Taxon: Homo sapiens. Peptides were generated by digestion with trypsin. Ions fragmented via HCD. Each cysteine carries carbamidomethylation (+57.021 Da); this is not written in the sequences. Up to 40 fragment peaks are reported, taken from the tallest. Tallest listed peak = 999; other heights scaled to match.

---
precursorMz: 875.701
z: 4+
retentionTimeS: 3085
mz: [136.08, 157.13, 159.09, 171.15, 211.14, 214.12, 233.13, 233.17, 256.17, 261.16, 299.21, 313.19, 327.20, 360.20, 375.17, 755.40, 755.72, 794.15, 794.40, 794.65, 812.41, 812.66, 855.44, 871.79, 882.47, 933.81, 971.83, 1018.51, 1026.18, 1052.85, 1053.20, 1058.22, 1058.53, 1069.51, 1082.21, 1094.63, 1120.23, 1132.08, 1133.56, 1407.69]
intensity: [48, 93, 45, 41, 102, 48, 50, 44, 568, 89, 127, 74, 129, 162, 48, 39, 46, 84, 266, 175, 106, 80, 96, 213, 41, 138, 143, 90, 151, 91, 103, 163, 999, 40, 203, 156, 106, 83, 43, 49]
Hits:
#1 AALAPYNWPVWLGVHDRRAEGLYLFEN[Deamidated]GQR | high
Modifications: deamidation on N27
Formula: C162H235N45O43
Protein match: C-type lectin domain family 11 member A (CLEC11A, Q9Y240)
Location: 229-258
Organism: Homo sapiens
Precursor neutral mass: 3498.775 Da
Order taken from the database: A1-L3, P9-D16, R17-N27, G28-R30
Peak identities: 136.08 (Y immonium), 159.09 (W immonium), 233.17 (internal LF-CO), 256.17 (b3), 261.16 (internal LF), 299.21 (a4), 327.20 (b4), 360.20 (y3), 375.17 (internal PYN), 855.44 (y14^2+), 871.79 (y22^3+), 933.81 (y23^3+), 971.83 (y24^3+), 1026.18 (y25^3+), 1058.53 (y26^3+), 1082.21 (y27^3+)